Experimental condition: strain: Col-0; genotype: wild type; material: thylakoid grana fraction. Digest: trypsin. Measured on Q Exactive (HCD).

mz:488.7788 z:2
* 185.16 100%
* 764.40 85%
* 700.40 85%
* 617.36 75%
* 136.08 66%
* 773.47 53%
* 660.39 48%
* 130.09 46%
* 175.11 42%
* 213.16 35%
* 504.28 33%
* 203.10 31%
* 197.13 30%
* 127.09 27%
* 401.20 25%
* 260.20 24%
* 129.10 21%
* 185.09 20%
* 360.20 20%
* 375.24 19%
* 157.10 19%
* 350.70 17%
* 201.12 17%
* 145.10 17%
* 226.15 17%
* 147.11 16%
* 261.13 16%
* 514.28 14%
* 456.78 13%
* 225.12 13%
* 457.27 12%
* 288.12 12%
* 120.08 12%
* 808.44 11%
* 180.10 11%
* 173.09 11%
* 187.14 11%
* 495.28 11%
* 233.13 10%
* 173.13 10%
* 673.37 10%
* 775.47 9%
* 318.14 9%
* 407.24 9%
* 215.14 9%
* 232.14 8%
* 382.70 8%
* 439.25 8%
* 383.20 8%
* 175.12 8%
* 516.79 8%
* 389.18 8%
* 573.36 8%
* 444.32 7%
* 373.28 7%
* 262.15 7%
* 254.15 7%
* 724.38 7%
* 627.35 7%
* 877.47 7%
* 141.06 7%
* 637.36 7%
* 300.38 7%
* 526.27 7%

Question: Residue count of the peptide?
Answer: 8 residues in total.

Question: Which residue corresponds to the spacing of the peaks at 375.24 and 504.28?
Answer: A gap of 129.04 fits glutamate (E), residue mass 129.04.

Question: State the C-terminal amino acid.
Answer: Arginine, R.

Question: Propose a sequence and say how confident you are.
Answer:
* VIM(+15.99)LELSR: 99%

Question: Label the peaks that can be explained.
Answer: 175.12 [y1] | 185.16 [a2] | 213.16 [b2] | 262.15 [y2] | 350.70 [y6-CH4SO^2] | 360.20 [b3] | 375.24 [y3] | 382.70 [y6^2] | 407.24 [y7-CH4SO^2] | 439.25 [y7^2] | 456.78 [precursor-CH4SO^2] | 504.28 [y4] | 617.36 [y5] | 700.40 [y6-CH4SO] | 764.40 [y6] | 877.47 [y7]

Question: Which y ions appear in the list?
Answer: y1, y2, y3, y4, y5, y6 and y7.

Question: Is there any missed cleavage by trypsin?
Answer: None present.